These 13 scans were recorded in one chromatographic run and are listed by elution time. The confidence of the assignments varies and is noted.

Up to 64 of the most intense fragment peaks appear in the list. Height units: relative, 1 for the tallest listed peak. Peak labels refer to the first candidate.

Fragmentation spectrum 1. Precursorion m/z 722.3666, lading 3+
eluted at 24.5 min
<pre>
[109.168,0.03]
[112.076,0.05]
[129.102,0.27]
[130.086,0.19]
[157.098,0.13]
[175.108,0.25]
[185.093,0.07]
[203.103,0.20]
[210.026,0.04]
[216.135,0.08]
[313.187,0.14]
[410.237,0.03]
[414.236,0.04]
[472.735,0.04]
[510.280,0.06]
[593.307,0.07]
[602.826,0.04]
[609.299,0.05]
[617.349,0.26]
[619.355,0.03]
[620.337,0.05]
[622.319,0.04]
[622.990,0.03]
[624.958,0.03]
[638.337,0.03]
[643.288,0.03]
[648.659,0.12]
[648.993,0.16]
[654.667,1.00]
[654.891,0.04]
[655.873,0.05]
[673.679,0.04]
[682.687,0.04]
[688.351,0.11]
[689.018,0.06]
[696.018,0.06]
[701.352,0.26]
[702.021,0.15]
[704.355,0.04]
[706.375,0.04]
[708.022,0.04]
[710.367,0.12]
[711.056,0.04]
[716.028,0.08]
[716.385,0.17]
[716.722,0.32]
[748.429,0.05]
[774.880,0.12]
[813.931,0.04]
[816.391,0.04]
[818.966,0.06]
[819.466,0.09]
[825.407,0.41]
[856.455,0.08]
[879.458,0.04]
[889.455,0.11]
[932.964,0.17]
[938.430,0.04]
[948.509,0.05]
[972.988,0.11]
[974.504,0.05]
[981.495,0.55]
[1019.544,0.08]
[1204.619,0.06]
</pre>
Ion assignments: a2 175.11 | b2-H2O 185.09 | b2 203.10 | internal-SK 216.14 | internal-PSK 313.19 | y6²⁺ 410.24 | internal-TPSK 414.24 | y8²⁺ 510.28 | y10²⁺ 602.83 | y4 620.34 | y17³⁺ 622.32 | y11²⁺ 638.34 | y18³⁺ 654.67 | y19³⁺ 688.35 | y13-H2O²⁺ 701.35 | y13²⁺ 710.37 | prec-H2O³⁺ 716.03 | y5 748.43 | y14²⁺ 774.88 | y15-H2O²⁺ 816.39 | y6 819.47 | y15²⁺ 825.41 | y16²⁺ 889.46 | y17²⁺ 932.96 | y7 948.51 | y18-NH3²⁺ 972.99 | y18²⁺ 981.50 | y8 1019.54 | y10 1204.62
Top candidate: TTPSKTEGSAGQAEAKRKMW with an M+1 precursor (prob. 0.99)

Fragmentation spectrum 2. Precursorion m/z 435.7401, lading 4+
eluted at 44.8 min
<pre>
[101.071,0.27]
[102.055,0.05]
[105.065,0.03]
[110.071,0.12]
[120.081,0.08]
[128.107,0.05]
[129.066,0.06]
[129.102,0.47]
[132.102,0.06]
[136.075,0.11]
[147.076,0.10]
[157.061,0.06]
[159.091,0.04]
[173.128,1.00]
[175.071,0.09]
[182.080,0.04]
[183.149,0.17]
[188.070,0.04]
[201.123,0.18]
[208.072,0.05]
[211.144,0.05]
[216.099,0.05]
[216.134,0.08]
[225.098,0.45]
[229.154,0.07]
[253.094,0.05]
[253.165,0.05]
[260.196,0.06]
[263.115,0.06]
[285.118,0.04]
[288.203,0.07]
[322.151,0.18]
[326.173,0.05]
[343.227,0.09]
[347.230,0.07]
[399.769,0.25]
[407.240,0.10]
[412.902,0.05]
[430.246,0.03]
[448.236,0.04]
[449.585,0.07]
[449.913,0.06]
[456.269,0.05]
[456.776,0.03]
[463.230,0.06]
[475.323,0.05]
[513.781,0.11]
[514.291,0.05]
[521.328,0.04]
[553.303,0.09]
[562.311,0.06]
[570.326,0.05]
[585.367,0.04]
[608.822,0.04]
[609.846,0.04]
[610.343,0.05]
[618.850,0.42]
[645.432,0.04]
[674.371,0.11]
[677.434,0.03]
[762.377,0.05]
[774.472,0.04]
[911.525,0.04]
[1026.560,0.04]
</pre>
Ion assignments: Q immonium 101.07 | E immonium 102.06 | H immonium 110.07 | y1 132.10 | a2 173.13 | b2 201.12 | y2 260.20 | internal-PID 326.17 | y3 347.23 | y11³⁺ 412.90 | y8²⁺ 456.27 | internal-PIDH 463.23 | y4 475.32 | y9²⁺ 513.78 | y10²⁺ 570.33 | y11-H2O²⁺ 609.85 | y11-NH3²⁺ 610.34 | y11²⁺ 618.85 | y6 645.43 | y12-NH3²⁺ 674.37 | y7 774.47 | y8 911.53 | y9 1026.56
Top candidate: SLSSQPIDHEGIKSKL with an M+1 precursor (prob. 0.99)

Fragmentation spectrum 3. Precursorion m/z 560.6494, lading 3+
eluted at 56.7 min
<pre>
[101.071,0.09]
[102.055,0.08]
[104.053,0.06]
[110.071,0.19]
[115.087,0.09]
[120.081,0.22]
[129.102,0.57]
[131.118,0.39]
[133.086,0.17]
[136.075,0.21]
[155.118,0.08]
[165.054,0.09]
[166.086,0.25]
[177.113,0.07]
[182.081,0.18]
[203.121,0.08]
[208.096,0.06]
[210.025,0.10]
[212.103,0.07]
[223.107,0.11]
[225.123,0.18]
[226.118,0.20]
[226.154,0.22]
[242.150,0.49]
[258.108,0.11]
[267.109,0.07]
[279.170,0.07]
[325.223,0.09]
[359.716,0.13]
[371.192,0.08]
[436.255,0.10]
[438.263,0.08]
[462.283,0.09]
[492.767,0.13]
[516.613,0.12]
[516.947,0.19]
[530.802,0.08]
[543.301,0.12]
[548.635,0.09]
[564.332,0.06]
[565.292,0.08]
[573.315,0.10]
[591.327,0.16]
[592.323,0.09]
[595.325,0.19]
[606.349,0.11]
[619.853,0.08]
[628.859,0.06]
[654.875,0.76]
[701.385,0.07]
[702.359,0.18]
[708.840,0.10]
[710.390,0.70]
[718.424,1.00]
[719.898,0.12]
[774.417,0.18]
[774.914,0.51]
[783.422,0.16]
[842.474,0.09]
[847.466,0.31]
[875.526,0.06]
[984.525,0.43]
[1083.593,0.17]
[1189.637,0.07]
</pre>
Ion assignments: Q immonium 101.07 | E immonium 102.06 | H immonium 110.07 | Y immonium 136.08 | y1 182.08 | b2-NH3 225.12 | internal-PK 226.15 | b2 242.15 | internal-QE 258.11 | internal-HE 267.11 | internal-PKV 325.22 | y6²⁺ 359.72 | b3 371.19 | internal-PKVH 462.28 | y8²⁺ 492.77 | internal-PKVHE 591.33 | y10²⁺ 606.35 | y11²⁺ 654.88 | y12-H2O²⁺ 710.39 | y6 718.42 | y13-H2O²⁺ 774.42 | y13-NH3²⁺ 774.91 | y13²⁺ 783.42 | y7 847.47 | y8 984.53 | y9 1083.59
Top candidate: IQEPKVHEPVRIAY with an M+1 precursor (prob. 0.99)

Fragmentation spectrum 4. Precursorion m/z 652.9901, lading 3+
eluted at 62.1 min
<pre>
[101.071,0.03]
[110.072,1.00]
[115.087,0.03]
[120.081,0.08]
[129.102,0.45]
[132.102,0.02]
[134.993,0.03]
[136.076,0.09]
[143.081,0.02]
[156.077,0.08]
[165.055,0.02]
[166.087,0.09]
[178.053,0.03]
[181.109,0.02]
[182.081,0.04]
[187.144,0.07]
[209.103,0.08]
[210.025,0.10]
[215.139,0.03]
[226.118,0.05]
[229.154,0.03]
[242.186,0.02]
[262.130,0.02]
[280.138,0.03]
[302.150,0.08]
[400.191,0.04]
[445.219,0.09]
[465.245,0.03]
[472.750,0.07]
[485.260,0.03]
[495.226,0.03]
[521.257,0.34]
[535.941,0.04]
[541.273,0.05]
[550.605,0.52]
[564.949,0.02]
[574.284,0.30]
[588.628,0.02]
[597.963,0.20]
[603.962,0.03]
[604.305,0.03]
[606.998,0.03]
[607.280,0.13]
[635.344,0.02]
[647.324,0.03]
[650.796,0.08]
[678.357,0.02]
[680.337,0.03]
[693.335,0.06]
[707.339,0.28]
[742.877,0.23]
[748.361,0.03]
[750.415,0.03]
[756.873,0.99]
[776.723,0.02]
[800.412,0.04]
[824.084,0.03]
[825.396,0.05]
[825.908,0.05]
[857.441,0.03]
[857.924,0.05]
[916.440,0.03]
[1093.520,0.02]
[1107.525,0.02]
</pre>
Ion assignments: Q immonium 101.07 | H immonium 110.07 | internal-AA-CO 115.09 | F immonium 120.08 | internal-AA 143.08 | y1 166.09 | internal-HA-CO 181.11 | internal-HA 209.10 | internal-HAA 280.14 | b4 400.19 | y4 445.22 | b9²⁺ 521.26 | b11²⁺ 607.28 | b12²⁺ 650.80 | b13²⁺ 707.34 | b14-NH3²⁺ 748.36 | b14²⁺ 756.87 | b15²⁺ 825.40
Top candidate: RGGEIREQN(deam)GDSLVHAAF (prob. 0.85); anything else (prob. 0.15)

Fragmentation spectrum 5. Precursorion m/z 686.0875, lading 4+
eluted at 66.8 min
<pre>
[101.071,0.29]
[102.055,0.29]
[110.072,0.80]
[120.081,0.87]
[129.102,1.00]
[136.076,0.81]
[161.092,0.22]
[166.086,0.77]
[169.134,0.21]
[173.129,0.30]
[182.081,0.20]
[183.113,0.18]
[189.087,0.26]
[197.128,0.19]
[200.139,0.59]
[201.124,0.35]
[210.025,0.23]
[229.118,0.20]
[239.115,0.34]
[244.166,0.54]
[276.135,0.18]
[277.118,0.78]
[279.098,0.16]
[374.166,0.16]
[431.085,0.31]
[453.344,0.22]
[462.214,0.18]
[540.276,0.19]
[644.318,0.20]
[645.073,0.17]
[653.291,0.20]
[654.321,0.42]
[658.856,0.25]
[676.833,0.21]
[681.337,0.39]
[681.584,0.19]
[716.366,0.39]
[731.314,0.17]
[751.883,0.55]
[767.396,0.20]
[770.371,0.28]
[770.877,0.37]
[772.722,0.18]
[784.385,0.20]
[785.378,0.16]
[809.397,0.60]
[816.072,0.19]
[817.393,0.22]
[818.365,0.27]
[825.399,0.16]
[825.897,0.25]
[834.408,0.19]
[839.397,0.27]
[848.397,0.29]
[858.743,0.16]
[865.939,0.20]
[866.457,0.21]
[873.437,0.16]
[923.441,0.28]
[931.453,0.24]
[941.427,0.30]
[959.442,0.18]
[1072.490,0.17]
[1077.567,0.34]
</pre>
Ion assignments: Q immonium 101.07 | E immonium 102.06 | H immonium 110.07 | F immonium 120.08 | y1 166.09 | a2 173.13 | b2-H2O 183.11 | b2 201.12 | y2-H2O 277.12 | b5 540.28 | prec-NH3⁴⁺ 681.34 | prec-NH3⁴⁺ M+1 681.58 | y12²⁺ 770.37 | y12²⁺ M+1 770.88 | b21³⁺ 772.72 | b8 785.38 | y6 818.37 | y13-H2O²⁺ 825.40 | y13-NH3²⁺ 825.90 | y13²⁺ 834.41 | b16-H2O²⁺ 839.40 | b16²⁺ 848.40 | b23³⁺ 858.74 | y7 931.45 | b10-H2O 941.43 | b10 959.44
Top candidate: LSTHTSTGSSIQHTQELLKEHEEF with an M+2 precursor (prob. 0.90)

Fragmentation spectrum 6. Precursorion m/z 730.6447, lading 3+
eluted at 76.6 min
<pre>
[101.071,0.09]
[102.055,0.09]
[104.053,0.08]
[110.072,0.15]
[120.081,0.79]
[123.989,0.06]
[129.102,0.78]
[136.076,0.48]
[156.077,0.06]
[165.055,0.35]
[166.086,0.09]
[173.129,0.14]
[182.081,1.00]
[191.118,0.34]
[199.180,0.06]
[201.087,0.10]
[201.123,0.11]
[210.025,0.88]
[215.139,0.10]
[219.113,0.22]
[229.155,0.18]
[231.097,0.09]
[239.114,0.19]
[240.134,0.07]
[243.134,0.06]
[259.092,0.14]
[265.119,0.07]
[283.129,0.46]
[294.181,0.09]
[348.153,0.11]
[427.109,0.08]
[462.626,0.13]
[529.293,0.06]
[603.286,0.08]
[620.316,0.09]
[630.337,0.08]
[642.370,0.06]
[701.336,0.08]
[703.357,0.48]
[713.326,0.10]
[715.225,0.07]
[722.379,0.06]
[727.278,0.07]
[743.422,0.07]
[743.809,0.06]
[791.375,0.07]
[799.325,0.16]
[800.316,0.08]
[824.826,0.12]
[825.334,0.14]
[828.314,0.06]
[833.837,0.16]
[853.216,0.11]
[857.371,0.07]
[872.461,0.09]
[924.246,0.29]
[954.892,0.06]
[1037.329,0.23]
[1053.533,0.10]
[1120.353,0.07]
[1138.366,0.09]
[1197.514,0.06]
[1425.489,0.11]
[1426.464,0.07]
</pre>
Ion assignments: Q immonium 101.07 | E immonium 102.06 | H immonium 110.07 | F immonium 120.08 | a2 191.12 | b2 219.11 | b3 348.15 | y12²⁺ 743.81 | y6 791.38 | y13-NH3²⁺ 799.33 | y14²⁺ 857.37 | y10 1197.51
Top candidate: FAEEVQC(cam)EGN(deam)SFHKSC(cam)FL (prob. 0.65); anything else (prob. 0.35)

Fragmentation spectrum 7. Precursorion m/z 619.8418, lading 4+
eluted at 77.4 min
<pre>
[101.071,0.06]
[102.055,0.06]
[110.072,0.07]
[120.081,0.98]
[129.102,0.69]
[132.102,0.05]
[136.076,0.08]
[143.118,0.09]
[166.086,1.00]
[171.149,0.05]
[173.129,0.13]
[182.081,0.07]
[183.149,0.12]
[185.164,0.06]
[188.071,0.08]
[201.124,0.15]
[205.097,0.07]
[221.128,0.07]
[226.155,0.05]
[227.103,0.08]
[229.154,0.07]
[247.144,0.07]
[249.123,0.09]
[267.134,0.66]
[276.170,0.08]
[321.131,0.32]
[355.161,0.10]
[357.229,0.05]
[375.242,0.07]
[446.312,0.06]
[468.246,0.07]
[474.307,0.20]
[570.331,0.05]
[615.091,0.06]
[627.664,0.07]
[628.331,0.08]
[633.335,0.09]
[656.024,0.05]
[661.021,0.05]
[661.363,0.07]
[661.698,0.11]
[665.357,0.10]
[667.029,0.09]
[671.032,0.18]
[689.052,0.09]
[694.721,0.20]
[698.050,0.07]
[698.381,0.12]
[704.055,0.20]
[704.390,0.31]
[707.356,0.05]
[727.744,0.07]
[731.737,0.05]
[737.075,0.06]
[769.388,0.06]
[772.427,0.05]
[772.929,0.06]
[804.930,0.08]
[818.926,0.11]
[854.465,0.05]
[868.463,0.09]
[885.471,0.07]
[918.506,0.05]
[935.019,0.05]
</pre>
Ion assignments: Q immonium 101.07 | E immonium 102.06 | F immonium 120.08 | y1 166.09 | internal-VT-CO 173.13 | internal-VT 201.12 | internal-PK 226.16 | internal-PE 227.10 | internal-FV 247.14 | y2-H2O 249.12 | y2 267.13 | b2 276.17 | internal-PEQ 355.16 | b3-H2O 357.23 | b3 375.24 | a4 446.31 | internal-PEQL 468.25 | b4 474.31 | prec-H2O⁴⁺ 615.09 | b16³⁺ 633.34 | b17³⁺ 671.03 | b18³⁺ 704.06 | b18³⁺ M+1 704.39 | b19³⁺ 737.08 | b13²⁺ 772.43 | b13²⁺ M+1 772.93 | b15²⁺ 885.47
Top candidate: KFVVPKPRSEC(cam)SKPEQLVVTF with an M+1 precursor (prob. 0.99)

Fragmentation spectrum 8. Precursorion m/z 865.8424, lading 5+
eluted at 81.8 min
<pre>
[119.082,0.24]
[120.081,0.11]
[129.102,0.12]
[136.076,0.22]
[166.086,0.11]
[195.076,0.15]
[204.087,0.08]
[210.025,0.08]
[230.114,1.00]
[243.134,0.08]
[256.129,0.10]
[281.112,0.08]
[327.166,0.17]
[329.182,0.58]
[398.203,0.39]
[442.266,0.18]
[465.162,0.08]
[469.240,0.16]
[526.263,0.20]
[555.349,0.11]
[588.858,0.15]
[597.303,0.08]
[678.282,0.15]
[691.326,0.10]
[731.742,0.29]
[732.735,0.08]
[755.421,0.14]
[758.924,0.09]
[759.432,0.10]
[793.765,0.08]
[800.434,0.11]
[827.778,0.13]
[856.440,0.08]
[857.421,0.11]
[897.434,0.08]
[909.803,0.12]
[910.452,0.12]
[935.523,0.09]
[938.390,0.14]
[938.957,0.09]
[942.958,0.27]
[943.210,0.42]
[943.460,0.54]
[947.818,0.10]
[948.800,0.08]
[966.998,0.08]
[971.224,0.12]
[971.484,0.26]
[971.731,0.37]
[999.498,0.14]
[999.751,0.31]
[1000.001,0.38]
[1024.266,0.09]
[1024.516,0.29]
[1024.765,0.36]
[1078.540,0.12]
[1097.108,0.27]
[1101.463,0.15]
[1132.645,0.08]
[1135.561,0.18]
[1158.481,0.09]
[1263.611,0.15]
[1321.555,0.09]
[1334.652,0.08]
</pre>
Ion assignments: b2 230.11 | y2-H2O 243.13 | b3 329.18 | y3 398.20 | b4 442.27 | b5 555.35 | y10²⁺ 588.86 | y20³⁺ 731.74 | y21³⁺ 755.42 | y14²⁺ 758.92 | y14²⁺ M+1 759.43 | y22³⁺ 793.77 | y26³⁺ 947.82 | y20²⁺ 1097.11
Top candidate: TQVLLGQ(deam)AEDKAEVDMDTDAPQVSHKPGGEPKIKNVVHEL with an M+1 precursor (prob. 0.50); TQVLLGQAEDKAEVDMDTDAPQVSHKPGGEPKIKNVVHEL with an M+2 precursor (prob. 0.40); anything else (prob. 0.10)
The extra dalton could be deamidation or an isotope peak.

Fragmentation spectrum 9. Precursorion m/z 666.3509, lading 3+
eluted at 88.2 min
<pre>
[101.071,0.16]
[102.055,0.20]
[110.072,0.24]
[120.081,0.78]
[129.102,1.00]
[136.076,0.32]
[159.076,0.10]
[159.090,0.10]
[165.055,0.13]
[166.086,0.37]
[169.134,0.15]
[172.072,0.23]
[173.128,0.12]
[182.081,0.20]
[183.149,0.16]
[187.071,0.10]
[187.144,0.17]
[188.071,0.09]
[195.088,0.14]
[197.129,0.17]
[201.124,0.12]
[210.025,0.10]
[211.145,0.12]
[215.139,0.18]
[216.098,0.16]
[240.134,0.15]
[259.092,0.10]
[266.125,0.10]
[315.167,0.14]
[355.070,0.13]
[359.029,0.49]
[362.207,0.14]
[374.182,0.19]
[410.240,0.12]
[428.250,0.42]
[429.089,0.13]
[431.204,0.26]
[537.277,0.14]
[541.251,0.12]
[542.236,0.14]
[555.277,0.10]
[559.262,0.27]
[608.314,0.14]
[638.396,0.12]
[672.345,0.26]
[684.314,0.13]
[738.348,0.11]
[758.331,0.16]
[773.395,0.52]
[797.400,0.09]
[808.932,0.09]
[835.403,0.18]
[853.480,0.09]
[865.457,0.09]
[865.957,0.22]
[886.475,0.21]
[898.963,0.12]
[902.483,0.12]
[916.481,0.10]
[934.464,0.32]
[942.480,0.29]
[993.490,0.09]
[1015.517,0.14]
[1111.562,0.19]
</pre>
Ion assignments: Q immonium 101.07 | E immonium 102.06 | H immonium 110.07 | F immonium 120.08 | a2 159.08 | y1 166.09 | b2 187.07 | internal-GHA 266.13 | b3 315.17 | y3 374.18 | b4-H2O 410.24 | b4 428.25 | y4 431.20 | y5-NH3 542.24 | internal-PLSQE 555.28 | y5 559.26 | y6 672.35 | y7 773.40 | b8 853.48 | y8 886.48 | b17²⁺ 916.48 | y9 1015.52 | b10 1111.56
Top candidate: GEKIPLSQEEITLQGHAF (prob. 0.99)

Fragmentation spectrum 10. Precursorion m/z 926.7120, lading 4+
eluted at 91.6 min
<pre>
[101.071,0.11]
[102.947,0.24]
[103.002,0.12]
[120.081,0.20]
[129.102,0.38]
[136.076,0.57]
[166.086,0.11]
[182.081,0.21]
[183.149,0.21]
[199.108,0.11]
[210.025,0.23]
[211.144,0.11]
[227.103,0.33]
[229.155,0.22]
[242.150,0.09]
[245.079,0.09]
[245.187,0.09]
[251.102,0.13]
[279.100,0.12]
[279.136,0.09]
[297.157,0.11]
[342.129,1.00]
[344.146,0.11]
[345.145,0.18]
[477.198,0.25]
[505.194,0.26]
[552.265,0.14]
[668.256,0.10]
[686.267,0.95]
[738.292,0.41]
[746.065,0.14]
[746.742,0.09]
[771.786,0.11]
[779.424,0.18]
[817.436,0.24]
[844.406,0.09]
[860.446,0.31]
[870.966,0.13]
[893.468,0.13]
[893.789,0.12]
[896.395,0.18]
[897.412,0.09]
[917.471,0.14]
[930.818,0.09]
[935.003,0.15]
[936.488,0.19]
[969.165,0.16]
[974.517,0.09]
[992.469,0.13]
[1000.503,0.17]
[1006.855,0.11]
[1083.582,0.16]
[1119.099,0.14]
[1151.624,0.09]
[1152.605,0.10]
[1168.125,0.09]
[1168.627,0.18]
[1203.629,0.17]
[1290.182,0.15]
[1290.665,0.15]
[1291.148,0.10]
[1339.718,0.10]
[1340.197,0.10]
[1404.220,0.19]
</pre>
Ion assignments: a2 101.07 | Y immonium 136.08 | y1 182.08 | b3 242.15 | internal-PAQ 297.16 | internal-PED 342.13 | internal-VDE 344.15 | y2 345.15 | internal-PEDY 505.19 | internal-PLPED 552.27 | y5-H2O 668.26 | y5 686.27 | b21³⁺ 746.07 | b23³⁺ 817.44 | b24³⁺ 860.45 | b25³⁺ 893.47 | y7 896.40 | b17²⁺ 935.00 | b26³⁺ 936.49 | b18-H2O²⁺ 974.52 | b10 1000.50 | b22²⁺ 1168.13 | b22²⁺ M+1 1168.63 | b24²⁺ 1290.18 | b25²⁺ 1339.72 | b26²⁺ 1404.22
Top candidate: AGLSLKEGEDQKEIKIEPAQAVDEVEPLPEDYY with an M+1 precursor (prob. 0.80); AGLSLKEGEDQKEIKIEPAQ(deam)AVDEVEPLPEDYY (prob. 0.10); anything else (prob. 0.10)
The extra dalton could be deamidation or an isotope peak.

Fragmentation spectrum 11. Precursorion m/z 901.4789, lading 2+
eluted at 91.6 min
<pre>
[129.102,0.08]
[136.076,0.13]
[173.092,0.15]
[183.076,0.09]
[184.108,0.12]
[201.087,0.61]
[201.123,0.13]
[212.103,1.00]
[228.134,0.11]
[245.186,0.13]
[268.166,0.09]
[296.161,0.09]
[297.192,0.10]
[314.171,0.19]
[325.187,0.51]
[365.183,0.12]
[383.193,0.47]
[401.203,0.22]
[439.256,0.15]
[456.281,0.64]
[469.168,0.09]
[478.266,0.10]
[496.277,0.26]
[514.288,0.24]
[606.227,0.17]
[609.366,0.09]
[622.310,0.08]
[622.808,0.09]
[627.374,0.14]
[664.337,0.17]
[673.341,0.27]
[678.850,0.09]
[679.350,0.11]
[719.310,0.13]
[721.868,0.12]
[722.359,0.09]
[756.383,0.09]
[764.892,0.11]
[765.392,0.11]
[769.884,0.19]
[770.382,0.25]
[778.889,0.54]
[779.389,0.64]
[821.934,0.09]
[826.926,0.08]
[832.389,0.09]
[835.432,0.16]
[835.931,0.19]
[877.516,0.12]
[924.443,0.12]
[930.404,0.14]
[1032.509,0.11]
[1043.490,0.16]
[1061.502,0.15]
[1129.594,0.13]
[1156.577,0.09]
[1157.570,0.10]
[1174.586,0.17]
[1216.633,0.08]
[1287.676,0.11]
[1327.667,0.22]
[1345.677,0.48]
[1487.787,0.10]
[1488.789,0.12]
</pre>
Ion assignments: a2 173.09 | b2-H2O 183.08 | internal-PN-CO 184.11 | b2 201.09 | internal-IS 201.12 | internal-PN 212.10 | internal-NL 228.13 | y2 245.19 | b3-H2O 296.16 | b3 314.17 | internal-PNL 325.19 | b4-H2O 383.19 | b4 401.20 | y4 456.28 | internal-HDSE 469.17 | b5-H2O 496.28 | b5 514.29 | b6-H2O 609.37 | b6 627.37 | b12-H2O²⁺ 664.34 | b12²⁺ 673.34 | b13²⁺ 721.87 | b14-H2O²⁺ 769.88 | b14-NH3²⁺ 770.38 | b14²⁺ 778.89 | b14²⁺ M+1 779.39 | b15-NH3²⁺ 826.93 | b15²⁺ 835.43 | b15²⁺ M+1 835.93 | b8 877.52 | y8 924.44 | y9-H2O 1043.49 | y9 1061.50 | b10 1129.59 | y10-H2O 1156.58 | y10-NH3 1157.57 | y10 1174.59 | b11 1216.63 | y11 1287.68 | b12-H2O 1327.67 | b12 1345.68 | y13 1487.79 | y13 M+1 1488.79
Top candidate: EAISLIIHHDSEPNLL with an M+1 precursor (prob. 0.99)

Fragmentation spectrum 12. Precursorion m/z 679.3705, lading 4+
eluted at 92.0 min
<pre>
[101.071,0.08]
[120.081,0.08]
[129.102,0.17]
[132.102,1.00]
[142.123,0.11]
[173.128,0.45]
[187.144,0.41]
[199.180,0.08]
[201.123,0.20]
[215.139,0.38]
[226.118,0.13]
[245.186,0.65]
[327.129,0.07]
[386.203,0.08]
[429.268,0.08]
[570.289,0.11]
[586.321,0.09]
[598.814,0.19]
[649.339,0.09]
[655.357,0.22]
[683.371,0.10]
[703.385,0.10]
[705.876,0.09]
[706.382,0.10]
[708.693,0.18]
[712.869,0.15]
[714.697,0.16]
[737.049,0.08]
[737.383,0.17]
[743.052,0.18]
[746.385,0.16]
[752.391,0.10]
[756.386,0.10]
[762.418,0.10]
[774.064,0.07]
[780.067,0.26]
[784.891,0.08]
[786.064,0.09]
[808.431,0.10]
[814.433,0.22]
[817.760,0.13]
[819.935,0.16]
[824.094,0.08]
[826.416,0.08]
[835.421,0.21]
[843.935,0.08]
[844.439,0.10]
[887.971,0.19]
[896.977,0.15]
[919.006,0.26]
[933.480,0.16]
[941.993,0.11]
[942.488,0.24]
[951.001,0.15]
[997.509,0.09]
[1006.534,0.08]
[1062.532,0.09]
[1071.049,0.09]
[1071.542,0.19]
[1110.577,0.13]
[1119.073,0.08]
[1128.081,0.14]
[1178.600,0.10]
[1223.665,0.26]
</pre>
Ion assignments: Q immonium 101.07 | y1 132.10 | a2 187.14 | b2 215.14 | y2 245.19 | internal-KEGA 386.20 | b11²⁺ 649.34 | b12²⁺ 705.88 | b12²⁺ M+1 706.38 | b13²⁺ 762.42 | b22³⁺ 786.06 | b14²⁺ 819.94 | b17-H2O²⁺ 933.48 | b17²⁺ 942.49 | b18²⁺ 1006.53 | b19-NH3²⁺ 1062.53 | b19²⁺ 1071.05 | b19²⁺ M+1 1071.54 | b22²⁺ 1178.60
Top candidate: ITPQAKERVC(cam)NLIDSGTKEGASILL with an M+1 precursor (prob. 0.90)

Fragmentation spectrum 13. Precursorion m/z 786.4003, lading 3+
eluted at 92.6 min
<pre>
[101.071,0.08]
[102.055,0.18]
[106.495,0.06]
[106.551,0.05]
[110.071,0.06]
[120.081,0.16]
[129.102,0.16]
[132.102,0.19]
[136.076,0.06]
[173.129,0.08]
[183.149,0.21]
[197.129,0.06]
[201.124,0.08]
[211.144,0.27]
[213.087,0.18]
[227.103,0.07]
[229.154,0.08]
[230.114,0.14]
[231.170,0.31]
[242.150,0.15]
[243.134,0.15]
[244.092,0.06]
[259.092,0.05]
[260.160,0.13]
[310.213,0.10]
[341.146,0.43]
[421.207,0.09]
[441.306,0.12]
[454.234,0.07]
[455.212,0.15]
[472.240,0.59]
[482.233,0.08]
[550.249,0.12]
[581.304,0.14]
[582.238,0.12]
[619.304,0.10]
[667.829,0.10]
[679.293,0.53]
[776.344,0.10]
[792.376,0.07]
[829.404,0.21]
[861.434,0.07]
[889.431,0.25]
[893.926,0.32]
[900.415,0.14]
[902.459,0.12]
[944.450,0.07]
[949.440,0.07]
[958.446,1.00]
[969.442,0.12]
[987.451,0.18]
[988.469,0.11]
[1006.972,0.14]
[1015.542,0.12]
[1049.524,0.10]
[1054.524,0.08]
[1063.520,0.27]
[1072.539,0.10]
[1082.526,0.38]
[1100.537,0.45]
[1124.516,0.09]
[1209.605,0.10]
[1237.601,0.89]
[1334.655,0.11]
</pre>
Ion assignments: E immonium 102.06 | H immonium 110.07 | y1 132.10 | y2 231.17 | internal-PLV 310.21 | internal-PPPE 421.21 | y4 441.31 | internal-PPPEE 550.25 | internal-PPEEE 582.24 | b10²⁺ 619.30 | b11²⁺ 667.83 | internal-PPPEEE 679.29 | b14²⁺ 829.40 | b15²⁺ 893.93 | b16-H2O²⁺ 949.44 | b16²⁺ 958.45 | b8-H2O 969.44 | b8 987.45 | b17²⁺ 1006.97 | b18²⁺ 1063.52 | b9 1124.52 | a10 1209.61 | b10 1237.60 | b11 1334.66
Top candidate: VNEEMIRDHLPPPEEEPLVL with an M+1 precursor (prob. 0.99)

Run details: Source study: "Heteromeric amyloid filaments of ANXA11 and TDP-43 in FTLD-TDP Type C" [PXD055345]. organism=Homo sapiens. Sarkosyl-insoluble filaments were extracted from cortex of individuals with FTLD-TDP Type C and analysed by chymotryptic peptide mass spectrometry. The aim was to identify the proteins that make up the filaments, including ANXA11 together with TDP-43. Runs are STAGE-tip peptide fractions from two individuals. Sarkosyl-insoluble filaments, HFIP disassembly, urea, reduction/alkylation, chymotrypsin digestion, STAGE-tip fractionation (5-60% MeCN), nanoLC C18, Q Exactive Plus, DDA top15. Sample details: material: prefrontal cortex, sarkosyl-insoluble filament extract; clinical group: FTLD-TDP type C; extract: sarkosyl-insoluble, chymotrypsin digest; fraction: 3. Proteins were subjected to digestion with chymotrypsin. Recorded with HCD fragmentation (instrument: Q Exactive Plus).